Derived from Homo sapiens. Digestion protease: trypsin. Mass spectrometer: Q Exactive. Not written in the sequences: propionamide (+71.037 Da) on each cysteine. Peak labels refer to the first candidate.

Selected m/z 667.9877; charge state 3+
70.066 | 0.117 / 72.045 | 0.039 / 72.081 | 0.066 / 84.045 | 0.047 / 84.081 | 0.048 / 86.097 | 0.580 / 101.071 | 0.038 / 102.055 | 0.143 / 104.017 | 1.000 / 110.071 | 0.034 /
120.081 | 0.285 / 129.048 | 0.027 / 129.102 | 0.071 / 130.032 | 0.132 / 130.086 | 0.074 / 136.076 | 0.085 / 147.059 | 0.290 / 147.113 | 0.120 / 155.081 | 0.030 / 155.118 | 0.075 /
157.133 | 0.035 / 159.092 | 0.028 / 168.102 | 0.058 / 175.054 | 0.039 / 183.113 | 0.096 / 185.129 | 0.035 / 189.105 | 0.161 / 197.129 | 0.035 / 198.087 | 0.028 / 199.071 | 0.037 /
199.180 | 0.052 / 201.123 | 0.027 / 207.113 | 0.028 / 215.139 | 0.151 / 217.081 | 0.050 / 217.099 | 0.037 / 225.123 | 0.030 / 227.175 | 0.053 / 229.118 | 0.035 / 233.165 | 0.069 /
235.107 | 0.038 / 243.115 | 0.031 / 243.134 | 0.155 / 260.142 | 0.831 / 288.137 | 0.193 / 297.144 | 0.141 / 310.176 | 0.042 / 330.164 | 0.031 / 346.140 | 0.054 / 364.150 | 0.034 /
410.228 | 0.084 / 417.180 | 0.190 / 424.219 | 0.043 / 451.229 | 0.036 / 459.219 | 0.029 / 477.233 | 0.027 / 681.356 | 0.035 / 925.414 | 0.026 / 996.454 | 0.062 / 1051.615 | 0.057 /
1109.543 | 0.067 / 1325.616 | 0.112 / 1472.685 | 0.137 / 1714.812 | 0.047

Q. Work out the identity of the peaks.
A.
* 147.113 = y1 +K
* 310.176 = y2 +Y
* 424.219 = y3 +N
* 681.356 = y5 +KE
* 925.414 = y7 +ED
* 996.454 = y8 +A
* 1109.543 = y9 +L
* 1325.616 = y11 +SE
* 1472.685 = y12 +F
* 1714.812 = y14 +EL
* 288.137 = b2 +CL
* 417.180 = b3 +E
* 129.102 = y1-H2O
* 130.086 = y1-NH3
* 147.059 = a1
* 260.142 = a2
* 157.133 = internal-LA-CO
* 185.129 = internal-LA
* 199.071 = internal-SE-H2O
* 207.113 = internal-FS-CO
* 215.139 = internal-LE-CO
* 217.081 = internal-SE
* 217.099 = internal-FS-H2O
* 225.123 = internal-LE-H2O
* 235.107 = internal-FS
* 243.134 = internal-LE
* 330.164 = internal-SEL
* 346.140 = internal-FSE-H2O
* 364.150 = internal-FSE
* 477.233 = internal-ELFS
* 84.045 = immonium E-H2O
* 84.081 = immonium K-NH3
* 86.097 = immonium L/I
* 102.055 = immonium E
* 120.081 = immonium F
* 136.076 = immonium Y

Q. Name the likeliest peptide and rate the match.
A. CLELFSELAEDKENYK - confident

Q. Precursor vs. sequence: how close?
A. Error in ppm: +0.6 (calculated m/z 667.9873).

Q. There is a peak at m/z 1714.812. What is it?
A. m/z 1714.812 corresponds to y14, i.e. the last 14 residues (ELFSELAEDKENYK), charge 1+.

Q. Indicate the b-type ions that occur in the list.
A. b2 and b3.

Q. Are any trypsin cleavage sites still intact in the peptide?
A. Yes, 1: after K12.